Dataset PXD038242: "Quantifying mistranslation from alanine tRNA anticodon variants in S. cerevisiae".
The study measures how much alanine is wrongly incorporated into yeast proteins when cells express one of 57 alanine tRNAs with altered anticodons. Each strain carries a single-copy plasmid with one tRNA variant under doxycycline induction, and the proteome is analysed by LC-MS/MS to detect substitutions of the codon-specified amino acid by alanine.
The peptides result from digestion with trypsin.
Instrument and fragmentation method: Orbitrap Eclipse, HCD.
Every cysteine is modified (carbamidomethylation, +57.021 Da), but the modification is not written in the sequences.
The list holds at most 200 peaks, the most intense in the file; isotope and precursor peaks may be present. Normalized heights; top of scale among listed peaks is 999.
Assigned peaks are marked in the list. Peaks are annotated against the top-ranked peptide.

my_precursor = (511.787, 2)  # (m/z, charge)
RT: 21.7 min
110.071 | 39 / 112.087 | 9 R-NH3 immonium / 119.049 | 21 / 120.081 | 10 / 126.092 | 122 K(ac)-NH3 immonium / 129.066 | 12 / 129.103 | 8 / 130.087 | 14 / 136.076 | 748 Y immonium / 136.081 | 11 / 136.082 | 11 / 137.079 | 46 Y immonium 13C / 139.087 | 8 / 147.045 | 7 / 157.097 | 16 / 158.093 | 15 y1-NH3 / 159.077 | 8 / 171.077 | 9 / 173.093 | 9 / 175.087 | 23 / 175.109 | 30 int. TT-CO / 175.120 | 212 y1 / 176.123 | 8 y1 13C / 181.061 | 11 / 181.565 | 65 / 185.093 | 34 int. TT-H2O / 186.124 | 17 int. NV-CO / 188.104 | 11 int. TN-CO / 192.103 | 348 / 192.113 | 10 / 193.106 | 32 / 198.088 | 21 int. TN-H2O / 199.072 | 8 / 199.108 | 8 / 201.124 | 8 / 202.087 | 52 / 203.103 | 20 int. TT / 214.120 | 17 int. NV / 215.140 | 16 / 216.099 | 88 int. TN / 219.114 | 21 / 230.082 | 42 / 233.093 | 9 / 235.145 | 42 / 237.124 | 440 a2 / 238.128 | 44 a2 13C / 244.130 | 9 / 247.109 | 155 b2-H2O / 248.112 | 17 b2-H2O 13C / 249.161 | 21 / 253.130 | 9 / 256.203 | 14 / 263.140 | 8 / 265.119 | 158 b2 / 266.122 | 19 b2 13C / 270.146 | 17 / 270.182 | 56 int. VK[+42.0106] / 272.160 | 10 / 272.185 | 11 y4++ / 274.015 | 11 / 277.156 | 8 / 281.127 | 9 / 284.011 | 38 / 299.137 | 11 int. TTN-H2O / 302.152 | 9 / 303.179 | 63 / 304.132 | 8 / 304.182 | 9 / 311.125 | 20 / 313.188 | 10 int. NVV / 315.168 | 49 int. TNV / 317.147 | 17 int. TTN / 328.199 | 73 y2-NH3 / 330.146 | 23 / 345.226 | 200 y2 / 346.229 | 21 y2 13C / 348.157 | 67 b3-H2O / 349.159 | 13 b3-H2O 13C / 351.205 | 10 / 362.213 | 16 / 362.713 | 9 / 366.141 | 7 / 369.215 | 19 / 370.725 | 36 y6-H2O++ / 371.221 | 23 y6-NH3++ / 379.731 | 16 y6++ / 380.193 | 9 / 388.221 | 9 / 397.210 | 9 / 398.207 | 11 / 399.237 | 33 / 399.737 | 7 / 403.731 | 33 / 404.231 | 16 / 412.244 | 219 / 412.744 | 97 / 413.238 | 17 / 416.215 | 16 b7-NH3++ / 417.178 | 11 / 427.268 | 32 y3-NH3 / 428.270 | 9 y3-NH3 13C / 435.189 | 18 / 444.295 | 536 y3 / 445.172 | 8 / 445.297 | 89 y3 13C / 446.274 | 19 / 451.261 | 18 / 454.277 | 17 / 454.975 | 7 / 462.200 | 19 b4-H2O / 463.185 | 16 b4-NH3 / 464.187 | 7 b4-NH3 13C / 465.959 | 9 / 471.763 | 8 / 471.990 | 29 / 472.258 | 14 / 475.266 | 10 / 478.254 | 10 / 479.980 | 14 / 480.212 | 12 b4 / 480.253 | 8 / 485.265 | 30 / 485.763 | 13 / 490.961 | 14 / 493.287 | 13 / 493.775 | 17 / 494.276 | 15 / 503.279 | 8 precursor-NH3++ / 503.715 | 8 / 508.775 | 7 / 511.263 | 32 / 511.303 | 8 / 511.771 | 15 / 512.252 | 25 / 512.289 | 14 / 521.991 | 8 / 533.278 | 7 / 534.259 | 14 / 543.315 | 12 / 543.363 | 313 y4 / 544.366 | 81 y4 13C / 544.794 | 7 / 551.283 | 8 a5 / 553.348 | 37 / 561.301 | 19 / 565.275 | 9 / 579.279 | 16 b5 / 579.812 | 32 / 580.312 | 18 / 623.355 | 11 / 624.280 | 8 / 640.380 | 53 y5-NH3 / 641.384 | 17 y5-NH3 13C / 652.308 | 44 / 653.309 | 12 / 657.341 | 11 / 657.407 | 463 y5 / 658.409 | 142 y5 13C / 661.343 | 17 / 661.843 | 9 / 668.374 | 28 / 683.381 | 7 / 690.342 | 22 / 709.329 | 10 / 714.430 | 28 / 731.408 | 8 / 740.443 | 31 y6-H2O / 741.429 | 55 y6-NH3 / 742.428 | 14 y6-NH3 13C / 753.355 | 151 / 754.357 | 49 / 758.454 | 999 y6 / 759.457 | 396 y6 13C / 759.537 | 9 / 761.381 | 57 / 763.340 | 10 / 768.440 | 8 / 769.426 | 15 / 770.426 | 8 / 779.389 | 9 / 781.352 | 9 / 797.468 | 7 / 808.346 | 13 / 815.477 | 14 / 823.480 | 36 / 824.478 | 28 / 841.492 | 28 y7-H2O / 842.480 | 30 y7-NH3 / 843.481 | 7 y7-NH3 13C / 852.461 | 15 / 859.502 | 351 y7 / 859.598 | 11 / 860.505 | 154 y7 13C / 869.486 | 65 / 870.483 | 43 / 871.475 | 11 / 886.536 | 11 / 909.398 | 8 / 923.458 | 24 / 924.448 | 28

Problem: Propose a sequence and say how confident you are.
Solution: YTTNVVK[+42.0106]R
ID confidence: 99%

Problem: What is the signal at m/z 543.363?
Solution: Ion: y4. m/z: 543.363. Corresponds to the last 4 residues (VVKR), charge 1+.

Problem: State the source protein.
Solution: Tricalbin-2 (TCB2, P48231), residues 1109 to 1116.